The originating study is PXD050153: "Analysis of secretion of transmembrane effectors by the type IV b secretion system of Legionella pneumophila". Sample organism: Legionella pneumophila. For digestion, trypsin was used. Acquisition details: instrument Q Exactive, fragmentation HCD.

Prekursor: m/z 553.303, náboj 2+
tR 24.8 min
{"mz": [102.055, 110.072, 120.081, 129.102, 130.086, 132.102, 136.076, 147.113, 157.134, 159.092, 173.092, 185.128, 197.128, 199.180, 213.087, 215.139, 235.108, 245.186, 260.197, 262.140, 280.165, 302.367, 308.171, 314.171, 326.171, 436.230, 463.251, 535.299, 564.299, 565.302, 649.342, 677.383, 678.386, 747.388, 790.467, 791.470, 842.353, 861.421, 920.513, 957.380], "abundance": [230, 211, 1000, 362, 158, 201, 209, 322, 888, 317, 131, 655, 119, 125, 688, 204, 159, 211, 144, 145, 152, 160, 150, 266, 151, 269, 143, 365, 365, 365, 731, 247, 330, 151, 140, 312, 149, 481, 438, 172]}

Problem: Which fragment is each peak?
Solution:
* 132.102 = y1
* 245.186 = y2
* 308.171 = b3
* 436.230 = b4
* 535.299 = b5
* 649.342 = b6
* 861.421 = b8
* 326.171 = int. PDL
* 110.072 = imm. H

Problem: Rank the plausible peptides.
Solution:
  AVHQVNPDLL	99%

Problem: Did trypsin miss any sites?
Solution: No, none.

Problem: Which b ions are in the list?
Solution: b3, b4, b5, b6 and b8.

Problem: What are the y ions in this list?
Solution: y1 and y2.